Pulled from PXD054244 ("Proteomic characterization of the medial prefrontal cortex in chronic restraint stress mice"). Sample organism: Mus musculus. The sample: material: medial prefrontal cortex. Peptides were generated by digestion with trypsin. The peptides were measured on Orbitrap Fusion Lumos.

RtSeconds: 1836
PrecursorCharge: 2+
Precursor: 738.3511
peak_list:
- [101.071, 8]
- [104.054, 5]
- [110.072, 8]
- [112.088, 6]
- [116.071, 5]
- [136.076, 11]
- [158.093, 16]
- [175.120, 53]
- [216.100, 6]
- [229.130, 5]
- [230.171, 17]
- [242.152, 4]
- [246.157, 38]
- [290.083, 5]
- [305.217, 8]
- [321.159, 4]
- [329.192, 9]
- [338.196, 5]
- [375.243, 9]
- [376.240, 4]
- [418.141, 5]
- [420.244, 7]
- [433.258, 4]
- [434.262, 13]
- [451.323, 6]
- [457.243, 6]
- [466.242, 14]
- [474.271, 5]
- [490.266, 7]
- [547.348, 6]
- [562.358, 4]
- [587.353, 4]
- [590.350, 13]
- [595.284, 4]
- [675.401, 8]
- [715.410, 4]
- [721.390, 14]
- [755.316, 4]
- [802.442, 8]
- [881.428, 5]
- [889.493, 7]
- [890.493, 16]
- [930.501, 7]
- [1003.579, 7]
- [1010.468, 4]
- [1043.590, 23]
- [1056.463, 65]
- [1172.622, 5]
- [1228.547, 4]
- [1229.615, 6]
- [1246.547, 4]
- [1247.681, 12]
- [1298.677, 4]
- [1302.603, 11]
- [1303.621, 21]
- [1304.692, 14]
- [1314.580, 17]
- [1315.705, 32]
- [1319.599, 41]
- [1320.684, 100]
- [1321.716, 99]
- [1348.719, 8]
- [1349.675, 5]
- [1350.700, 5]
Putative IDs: {"[TMTpro]-DGLMC[Carbamidomethyl]EQYR": "99%"}
Mods: a TMTpro tag on the N-terminus and carbamidomethylation on C5; Elemental formula: C55[13C]7H99N15[15N]2O20S2; Calculated monoisotopic mass: 1474.6869 Da; Precursor mass error: +0.5 ppm; Intensity explained: 28%; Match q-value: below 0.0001; Protein: Exocyst complex component 3 (Exoc3, Q6KAR6); Protein positions: 163-171; Observed mass: 1474.688 Da
Fragment ions: 101.07 [imm Q]; 104.05 [imm M]; 112.09 [imm R-NH3]; 136.08 [imm Y]; 158.09 [y1-NH3]; 175.12 [y1]; 305.22 [tag ion]; 321.16 [y2-NH3]; 418.14 [C[Carbamidomethyl]EQ internal]; 420.24 [b1]; 466.24 [y3]; 562.36 [a3]; 590.35 [b3]; 595.28 [y4]; 721.39 [b4]; 755.32 [y5]; 881.43 [b5]; 1010.47 [b6]; 1056.46 [y8]
Further peaks fit a co-eluting peptide: [TMTpro]-ELQSQIVEAR, charge 2, m/z 738.92; its peaks: 246.16 [y2]; 474.27 [y4]; 587.35 [y5]; 675.40 [b3]; 715.41 [y6]; 802.44 [y7]; 890.49 [b5]; 930.50 [y8]; 1003.58 [b6]; 1043.59 [y9]